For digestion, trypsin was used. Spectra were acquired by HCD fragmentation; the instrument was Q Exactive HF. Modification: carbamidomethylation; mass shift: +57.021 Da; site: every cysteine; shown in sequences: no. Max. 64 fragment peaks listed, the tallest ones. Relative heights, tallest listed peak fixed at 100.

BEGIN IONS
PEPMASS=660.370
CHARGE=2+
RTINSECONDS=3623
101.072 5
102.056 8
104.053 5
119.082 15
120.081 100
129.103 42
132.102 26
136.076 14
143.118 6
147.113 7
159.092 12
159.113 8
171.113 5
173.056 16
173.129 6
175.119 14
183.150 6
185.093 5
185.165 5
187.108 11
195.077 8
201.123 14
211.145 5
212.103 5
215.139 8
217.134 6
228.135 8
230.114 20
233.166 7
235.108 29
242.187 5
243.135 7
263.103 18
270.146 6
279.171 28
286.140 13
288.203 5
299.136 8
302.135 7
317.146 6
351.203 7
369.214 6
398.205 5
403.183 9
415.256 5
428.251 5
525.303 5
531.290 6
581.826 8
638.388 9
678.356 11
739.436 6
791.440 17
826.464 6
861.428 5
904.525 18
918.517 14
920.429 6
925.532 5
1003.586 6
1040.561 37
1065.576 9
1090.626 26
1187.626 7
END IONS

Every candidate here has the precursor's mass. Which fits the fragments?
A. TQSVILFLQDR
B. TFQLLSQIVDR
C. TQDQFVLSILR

It is A, TQSVILFLQDR. The counts of b and y ions that match are 9 for A, 1 for B and 4 for C.

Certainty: secure, 99%
Explained peaks:
Q immonium 101.072
F immonium 120.081
y(1) 175.119
b(2)-H2O 212.103
b(2) 230.114
b(3)-H2O 299.136
b(3) 317.146
b(4)-H2O 398.205
internal QSVI 428.251
y(4) 531.290
y(5) 678.356
y(6) 791.440
y(7) 904.525
y(8) 1003.586
y(9) 1090.626